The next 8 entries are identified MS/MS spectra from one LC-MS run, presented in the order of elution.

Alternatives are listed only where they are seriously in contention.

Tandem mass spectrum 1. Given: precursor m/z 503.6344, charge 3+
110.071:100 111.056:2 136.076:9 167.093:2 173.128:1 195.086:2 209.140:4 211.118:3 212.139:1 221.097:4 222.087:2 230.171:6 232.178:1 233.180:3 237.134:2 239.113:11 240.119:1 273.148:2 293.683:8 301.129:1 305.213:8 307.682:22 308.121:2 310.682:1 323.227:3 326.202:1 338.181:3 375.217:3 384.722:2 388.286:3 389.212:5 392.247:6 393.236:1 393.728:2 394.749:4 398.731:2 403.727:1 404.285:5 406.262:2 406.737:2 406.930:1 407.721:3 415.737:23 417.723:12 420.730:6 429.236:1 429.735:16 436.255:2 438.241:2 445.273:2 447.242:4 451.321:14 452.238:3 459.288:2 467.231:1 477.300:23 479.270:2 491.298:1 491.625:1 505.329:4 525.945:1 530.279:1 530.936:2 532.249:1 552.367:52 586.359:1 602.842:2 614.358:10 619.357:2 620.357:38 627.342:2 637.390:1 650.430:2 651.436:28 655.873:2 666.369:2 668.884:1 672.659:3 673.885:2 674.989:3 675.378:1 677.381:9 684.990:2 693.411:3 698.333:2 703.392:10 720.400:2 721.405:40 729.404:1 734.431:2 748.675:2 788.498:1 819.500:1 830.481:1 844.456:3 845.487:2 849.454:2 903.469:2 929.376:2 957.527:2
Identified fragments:
mz,ion
110.071,immonium H
209.140,internal-HV-CO
211.118,internal-TH-CO
237.134,internal-HV
239.113,internal-TH
305.213,tag ion
338.181,internal-THV
392.247,b_1
394.749,y_4^2
420.730,b_5-H2O^2
429.735,b_5^2
445.273,y_5^2
451.321,y_1
479.270,b_6^2
505.329,b_2
552.367,y_2
620.357,b_3
651.436,y_3
693.411,a_4
703.392,b_4-H2O
721.405,b_4
788.498,y_4
957.527,b_6
Best candidate: (+304.21)-SLDTHVTK(+304.21)
Certainty: very strong, 99%
Modified residues: a TMTpro tag on the N-terminus and a TMTpro tag on K8
Chemical formula: C54[13C]14H115N13[15N]4O20
Backbone bonds with an ion: 7 of 7
Source protein: Tubulin--tyrosine ligase-like protein 12 (TTLL12, Q14166)

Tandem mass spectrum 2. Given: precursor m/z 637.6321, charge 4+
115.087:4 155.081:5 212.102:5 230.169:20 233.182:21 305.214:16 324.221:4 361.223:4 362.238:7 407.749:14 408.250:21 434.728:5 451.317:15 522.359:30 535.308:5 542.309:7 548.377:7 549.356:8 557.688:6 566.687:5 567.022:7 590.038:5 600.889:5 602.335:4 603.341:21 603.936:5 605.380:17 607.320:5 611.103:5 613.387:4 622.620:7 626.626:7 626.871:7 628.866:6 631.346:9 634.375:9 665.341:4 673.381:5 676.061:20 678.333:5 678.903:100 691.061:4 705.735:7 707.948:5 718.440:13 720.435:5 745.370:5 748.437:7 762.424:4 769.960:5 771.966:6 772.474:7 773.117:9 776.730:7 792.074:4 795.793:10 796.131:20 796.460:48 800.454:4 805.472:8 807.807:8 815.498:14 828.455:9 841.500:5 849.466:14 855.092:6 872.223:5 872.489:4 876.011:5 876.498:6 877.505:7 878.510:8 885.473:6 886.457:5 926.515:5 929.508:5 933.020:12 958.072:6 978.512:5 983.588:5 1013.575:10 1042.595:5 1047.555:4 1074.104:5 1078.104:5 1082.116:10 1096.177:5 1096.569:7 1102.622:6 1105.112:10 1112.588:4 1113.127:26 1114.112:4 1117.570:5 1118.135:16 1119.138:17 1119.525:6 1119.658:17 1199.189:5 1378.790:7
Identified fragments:
mz,ion
305.214,tag ion
451.317,y_1
522.359,y_2
535.308,b_2
567.022,b_7^3
634.375,b_3
676.061,b_10^3
849.466,y_5
978.512,y_6
1013.575,b_10^2
Best candidate: (+304.21)-TEVAK(+304.21)K(+304.21)EPDDAK(+304.21)
Certainty: strong, 90%
Modified residues: a TMTpro tag on the N-terminus, a TMTpro tag on K5, a TMTpro tag on K6 and a TMTpro tag on K12
Chemical formula: C88[13C]28H195N19[15N]8O34
Backbone bonds with an ion: 6 of 11
Source protein: Neurofilament heavy polypeptide (NEFH, P12036)

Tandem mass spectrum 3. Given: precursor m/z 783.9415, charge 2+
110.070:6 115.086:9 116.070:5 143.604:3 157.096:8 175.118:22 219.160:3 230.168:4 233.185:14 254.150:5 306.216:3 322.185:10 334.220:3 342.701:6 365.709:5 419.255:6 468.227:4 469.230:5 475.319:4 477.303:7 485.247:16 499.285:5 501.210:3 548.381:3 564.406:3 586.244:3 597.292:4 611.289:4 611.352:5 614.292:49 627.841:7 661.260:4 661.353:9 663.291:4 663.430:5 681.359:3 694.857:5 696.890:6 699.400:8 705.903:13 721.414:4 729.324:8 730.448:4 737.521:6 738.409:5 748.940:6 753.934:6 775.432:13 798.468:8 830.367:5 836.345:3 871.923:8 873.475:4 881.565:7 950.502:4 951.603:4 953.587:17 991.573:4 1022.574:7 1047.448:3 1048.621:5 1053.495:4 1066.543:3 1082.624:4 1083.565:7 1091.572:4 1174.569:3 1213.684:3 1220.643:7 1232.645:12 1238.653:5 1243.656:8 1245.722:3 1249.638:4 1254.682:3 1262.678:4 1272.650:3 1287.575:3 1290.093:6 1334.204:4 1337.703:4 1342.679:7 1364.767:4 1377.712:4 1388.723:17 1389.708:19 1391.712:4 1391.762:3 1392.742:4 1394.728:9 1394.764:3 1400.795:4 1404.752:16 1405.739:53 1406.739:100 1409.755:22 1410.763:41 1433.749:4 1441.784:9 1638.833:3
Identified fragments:
mz,ion
175.118,y_1
322.185,y_2
468.227,y_3-NH3
485.247,y_3
614.292,y_4
696.890,b_6^2
729.324,y_5
737.521,b_1
775.432,parent-NH3^2
830.367,y_6
953.587,b_3
1082.624,b_4
1364.767,a_6
1392.742,b_6
Best candidate: (+304.21)-K(+304.21)TDEYFR
Certainty: very strong, 99%
Modified residues: a TMTpro tag on the N-terminus and a TMTpro tag on K1
Chemical formula: C59[13C]14H113N13[15N]4O20
Backbone bonds with an ion: 6 of 6

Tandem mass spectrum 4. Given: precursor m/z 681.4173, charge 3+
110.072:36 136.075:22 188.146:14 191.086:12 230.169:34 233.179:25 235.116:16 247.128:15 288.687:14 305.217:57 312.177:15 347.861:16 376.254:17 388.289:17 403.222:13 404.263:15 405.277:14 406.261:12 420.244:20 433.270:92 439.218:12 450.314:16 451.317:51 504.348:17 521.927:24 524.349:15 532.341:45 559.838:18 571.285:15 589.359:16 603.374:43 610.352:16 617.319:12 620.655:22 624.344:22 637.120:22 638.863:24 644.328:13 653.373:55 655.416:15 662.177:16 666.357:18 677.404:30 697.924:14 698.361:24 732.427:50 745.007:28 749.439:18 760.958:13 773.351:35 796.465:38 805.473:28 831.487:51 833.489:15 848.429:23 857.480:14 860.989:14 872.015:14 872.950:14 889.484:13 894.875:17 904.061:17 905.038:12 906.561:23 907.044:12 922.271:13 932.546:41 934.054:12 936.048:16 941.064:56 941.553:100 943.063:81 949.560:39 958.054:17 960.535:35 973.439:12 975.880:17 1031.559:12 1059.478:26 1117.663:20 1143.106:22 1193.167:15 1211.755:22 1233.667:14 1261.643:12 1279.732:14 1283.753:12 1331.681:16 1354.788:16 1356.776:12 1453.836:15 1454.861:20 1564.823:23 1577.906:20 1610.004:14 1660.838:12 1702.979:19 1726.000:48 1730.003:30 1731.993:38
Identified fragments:
mz,ion
405.277,a_1
433.270,b_1
451.317,y_1
504.348,a_2
532.341,b_2
603.374,b_3
732.427,b_4
796.465,b_9^2
831.487,b_5
960.535,b_6
1031.559,b_7
1211.755,y_5
1610.004,y_9
Best candidate: (+304.21)-QVAEVEAQK(+304.21)K(+304.21)
Certainty: very strong, 99%
Modified residues: a TMTpro tag on the N-terminus, a TMTpro tag on K9 and a TMTpro tag on K10
Chemical formula: C72[13C]21H159N17[15N]6O26
Backbone bonds with an ion: 8 of 9
Source protein: Golgin subfamily A member 4 (GOLGA4, Q13439)

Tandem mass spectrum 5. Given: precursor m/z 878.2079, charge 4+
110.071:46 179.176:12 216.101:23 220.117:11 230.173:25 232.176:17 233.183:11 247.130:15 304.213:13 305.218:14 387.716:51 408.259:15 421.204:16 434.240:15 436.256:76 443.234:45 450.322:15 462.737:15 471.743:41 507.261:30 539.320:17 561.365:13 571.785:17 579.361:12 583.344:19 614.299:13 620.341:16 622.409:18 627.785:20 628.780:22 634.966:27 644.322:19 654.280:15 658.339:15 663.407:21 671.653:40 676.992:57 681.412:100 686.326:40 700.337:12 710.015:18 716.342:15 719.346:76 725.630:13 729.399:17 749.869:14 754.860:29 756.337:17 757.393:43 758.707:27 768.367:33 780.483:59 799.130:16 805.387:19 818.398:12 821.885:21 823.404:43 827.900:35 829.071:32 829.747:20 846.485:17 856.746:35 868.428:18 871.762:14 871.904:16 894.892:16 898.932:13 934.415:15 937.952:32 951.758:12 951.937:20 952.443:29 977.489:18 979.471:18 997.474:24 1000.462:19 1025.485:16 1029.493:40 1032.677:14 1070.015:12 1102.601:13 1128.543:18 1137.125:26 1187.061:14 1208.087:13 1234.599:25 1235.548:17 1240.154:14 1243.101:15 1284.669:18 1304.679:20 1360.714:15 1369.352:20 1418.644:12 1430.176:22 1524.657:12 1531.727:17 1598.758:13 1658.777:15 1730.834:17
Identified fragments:
mz,ion
110.071,immonium H
408.259,a_1
436.256,b_1
443.234,b_5^2
462.737,b_6-H2O^2
471.743,b_6^2
507.261,b_7^2
539.320,y_7-NH3^2
571.785,b_8^2
620.341,b_3
663.407,y_3-H2O
681.412,y_3
686.326,b_15^3
719.346,b_16^3
729.399,a_4
754.860,b_11-H2O^2
757.393,b_4
768.367,b_17^3
780.483,y_4
827.900,b_12^2
868.428,b_5-NH3
951.937,b_14-NH3^2
952.443,b_14-NH3^2 iso1
977.489,b_23^3
1070.015,b_16-NH3^2
1240.154,y_18-H2O^2
1243.101,b_19-H2O^2
1284.669,y_19^2
1304.679,y_20-NH3^2
Best candidate: (+304.21)-MPSHQGAEQQQQQHHVFISQVVTEK(+304.21)
Certainty: very strong, 99%
Modified residues: a TMTpro tag on the N-terminus and a TMTpro tag on K25
Chemical formula: C140[13C]14H243N41[15N]4O46S
Backbone bonds with an ion: 14 of 24
Source protein: Protein transport protein Sec31A (SEC31A, O94979)

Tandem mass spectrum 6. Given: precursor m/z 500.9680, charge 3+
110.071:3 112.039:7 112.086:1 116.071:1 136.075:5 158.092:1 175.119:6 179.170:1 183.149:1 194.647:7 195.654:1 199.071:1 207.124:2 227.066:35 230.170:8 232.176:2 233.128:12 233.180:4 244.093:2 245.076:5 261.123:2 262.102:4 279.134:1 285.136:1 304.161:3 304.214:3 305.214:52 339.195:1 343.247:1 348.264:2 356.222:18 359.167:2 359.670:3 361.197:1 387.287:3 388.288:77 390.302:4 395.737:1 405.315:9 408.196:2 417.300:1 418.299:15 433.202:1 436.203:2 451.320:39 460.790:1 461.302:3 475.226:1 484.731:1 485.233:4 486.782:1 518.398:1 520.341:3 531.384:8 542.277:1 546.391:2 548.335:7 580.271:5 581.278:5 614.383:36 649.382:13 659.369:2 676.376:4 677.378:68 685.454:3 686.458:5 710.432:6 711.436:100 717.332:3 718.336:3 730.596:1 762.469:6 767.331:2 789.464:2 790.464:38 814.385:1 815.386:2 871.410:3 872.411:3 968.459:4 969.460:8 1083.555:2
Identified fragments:
mz,ion
136.075,immonium Y
227.066,b_2-H2O
233.128,internal-PY-CO
245.076,b_2
261.123,internal-PY
305.214,tag ion
339.195,b_3^2
356.222,y_3^2
395.737,b_4^2
451.320,y_1
518.398,internal-K(+304.21)L-CO
520.341,internal-DK(+304.21)-CO
546.391,internal-K(+304.21)L
548.335,internal-DK(+304.21)
614.383,y_2
649.382,a_3
659.369,b_3-H2O
677.378,b_3
711.436,y_3
762.469,a_4
790.464,b_4
Best candidate: (+42.01)-SDK(+304.21)LPYK(+304.21)
Certainty: strong, 95%
Modified residues: acetylation on the N-terminus, a TMTpro tag on K3 and a TMTpro tag on K7
Chemical formula: C57[13C]14H115N11[15N]4O19
Backbone bonds with an ion: 5 of 6
Source protein: Adenosylhomocysteinase (AHCY, P23526)
Likely co-fragmented peptide: (+304.21)-ILPGPHFEER (3+, m/z 500.28): y_1 175.119, y_2 304.161, y_3 433.202, b_2 531.384, y_4 580.271, b_4 685.454, y_5 717.332, y_6 814.385, y_7 871.410, y_8 968.459

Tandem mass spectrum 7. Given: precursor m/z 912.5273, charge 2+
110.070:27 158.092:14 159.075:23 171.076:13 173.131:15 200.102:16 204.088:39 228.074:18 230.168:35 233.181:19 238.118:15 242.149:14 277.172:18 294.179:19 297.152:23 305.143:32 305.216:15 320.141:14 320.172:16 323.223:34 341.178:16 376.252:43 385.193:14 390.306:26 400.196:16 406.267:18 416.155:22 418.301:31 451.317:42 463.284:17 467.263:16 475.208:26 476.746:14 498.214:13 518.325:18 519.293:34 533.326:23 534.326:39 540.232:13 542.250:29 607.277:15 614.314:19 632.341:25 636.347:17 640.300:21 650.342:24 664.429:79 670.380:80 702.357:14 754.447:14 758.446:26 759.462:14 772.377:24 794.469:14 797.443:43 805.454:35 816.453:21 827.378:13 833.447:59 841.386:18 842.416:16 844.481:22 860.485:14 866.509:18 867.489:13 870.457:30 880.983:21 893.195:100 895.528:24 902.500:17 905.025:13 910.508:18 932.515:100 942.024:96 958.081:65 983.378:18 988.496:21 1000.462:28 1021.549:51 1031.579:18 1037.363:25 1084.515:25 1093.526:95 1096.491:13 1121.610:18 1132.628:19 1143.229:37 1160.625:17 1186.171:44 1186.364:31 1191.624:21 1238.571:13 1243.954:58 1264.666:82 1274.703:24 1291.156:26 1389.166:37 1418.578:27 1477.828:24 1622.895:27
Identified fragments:
mz,ion
110.070,immonium H
305.216,tag ion
390.306,a_1
418.301,b_1
451.317,y_1
533.326,b_2
664.429,y_3
670.380,b_3
805.454,a_4
833.447,b_4
932.515,b_5
1031.579,b_6
1132.628,a_7
1160.625,b_7
1274.703,y_8-NH3
Best candidate: (+304.21)-IDHYVVEVNK(+304.21)
Certainty: very strong, 99%
Modified residues: a TMTpro tag on the N-terminus and a TMTpro tag on K10
Chemical formula: C71[13C]14H136N16[15N]4O23
Backbone bonds with an ion: 8 of 9
Source protein: Rabenosyn-5 (RBSN, Q9H1K0)

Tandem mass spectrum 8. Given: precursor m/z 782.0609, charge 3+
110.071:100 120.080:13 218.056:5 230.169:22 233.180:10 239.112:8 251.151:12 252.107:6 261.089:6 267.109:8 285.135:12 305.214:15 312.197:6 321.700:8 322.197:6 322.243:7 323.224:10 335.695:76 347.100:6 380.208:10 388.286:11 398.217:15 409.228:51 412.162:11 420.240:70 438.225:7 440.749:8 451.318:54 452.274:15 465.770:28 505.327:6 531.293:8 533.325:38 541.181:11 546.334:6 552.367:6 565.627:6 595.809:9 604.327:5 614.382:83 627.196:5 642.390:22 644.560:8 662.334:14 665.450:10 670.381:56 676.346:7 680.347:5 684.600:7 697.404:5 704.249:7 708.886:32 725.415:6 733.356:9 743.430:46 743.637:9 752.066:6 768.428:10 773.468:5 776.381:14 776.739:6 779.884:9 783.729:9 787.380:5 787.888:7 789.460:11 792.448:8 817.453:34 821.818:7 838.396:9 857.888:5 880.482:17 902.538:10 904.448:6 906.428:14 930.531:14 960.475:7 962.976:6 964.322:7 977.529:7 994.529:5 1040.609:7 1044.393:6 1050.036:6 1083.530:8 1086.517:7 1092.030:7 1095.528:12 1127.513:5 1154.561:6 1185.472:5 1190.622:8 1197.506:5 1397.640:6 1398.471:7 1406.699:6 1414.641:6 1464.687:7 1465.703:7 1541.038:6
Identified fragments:
mz,ion
110.071,immonium H
120.080,immonium F
239.112,internal-HE-CO
251.151,internal-LH
252.107,internal-NH
261.089,internal-ME
267.109,internal-HE
285.135,internal-HF
305.214,tag ion
335.695,b_3^2
398.217,internal-LHF
409.228,b_4^2
420.240,b_1
440.749,y_4^2
451.318,y_1
465.770,b_5^2
505.327,a_2
531.293,b_6^2
533.325,b_2
541.181,internal-EC(+57.02)NH
595.809,b_7^2
614.382,y_2
642.390,a_3
670.381,b_3
725.415,y_3-H2O
743.430,y_3
776.381,parent-NH3^3
789.460,a_4
817.453,b_4
880.482,y_4
902.538,a_5
906.428,y_11^2
930.531,b_5
962.976,y_12^2
994.529,y_5
1154.561,y_6
1190.622,b_7
1414.641,y_8
1464.687,b_9
Best candidate: (+304.21)-DLHFLMEC(+57.02)NHEYK(+304.21)
Certainty: very strong, 99%
Modified residues: a TMTpro tag on the N-terminus, carbamidomethylation on C8 and a TMTpro tag on K13
Chemical formula: C92[13C]14H160N22[15N]4O29S2
Backbone bonds with an ion: 12 of 12
Source protein: Sorting nexin-9 (SNX9, Q9Y5X1)

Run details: Biological source: Homo sapiens. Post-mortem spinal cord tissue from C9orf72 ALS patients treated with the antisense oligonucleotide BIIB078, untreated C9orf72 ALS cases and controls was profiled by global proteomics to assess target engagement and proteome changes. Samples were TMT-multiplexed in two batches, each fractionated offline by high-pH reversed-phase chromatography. The sample: run type: fraction series; material: spinal cord tissue; extract: high-pH reversed-phase peptide fraction; fraction: 87. The protease used was trypsin. Instrument: Orbitrap Astral; fragmentation: HCD.